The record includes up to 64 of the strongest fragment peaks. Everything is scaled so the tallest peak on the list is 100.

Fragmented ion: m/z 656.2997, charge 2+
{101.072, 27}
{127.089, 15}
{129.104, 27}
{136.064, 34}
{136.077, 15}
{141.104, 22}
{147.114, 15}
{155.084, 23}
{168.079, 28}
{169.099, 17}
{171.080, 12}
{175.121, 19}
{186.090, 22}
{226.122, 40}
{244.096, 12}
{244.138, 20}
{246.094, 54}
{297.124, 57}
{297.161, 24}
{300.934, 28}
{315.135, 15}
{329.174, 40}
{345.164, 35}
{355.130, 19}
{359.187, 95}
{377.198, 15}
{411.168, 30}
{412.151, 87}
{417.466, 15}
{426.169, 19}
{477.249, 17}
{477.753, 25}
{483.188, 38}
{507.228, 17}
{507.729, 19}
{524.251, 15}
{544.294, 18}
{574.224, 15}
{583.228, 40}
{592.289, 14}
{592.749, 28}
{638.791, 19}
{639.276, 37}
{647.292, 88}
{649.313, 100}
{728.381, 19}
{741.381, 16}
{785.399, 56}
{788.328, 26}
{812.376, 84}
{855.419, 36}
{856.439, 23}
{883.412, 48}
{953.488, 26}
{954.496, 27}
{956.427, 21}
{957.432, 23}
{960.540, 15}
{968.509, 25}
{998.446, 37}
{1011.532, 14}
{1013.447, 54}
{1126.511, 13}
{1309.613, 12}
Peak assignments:
101.072,a1
136.077,Y immonium
168.079,b2-H2O
175.121,y1
186.090,b2
297.124,b3-NH3
315.135,int QDA
359.187,y2-H2O
377.198,y2
411.168,b4-H2O
412.151,b4-NH3
483.188,b5-NH3
592.289,y4
647.292,p-H2O++
649.313,y5
812.376,y6
883.412,y7
998.446,y8
1126.511,y9
Best match: QGQDAYGSQW(+15.99)R (fairly confident)
PTMs: oxidation on W10
Chemical formula: C55H78N18O20
Theoretical neutral mass: 1310.5640 Da
Error: +15.9 ppm
Share of listed intensity explained: 43%
Backbone bonds with an ion: 8 of 10
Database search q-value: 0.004
Organism: Leuconostoc gelidum
Residues whose order the peaks leave open: Q1-G2, S8-Q9

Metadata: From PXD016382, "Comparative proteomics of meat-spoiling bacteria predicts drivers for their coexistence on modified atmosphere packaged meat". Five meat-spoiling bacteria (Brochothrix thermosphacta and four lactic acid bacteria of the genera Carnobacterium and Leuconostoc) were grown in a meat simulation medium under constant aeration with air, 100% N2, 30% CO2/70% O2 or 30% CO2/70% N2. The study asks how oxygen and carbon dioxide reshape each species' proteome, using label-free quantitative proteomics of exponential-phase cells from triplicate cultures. Sample conditions: material: bacterial cells; medium: meat simulation medium; time: exponential growth phase. The protease used was trypsin. Fragment spectra were generated by HCD and measured on Q Exactive HF-X.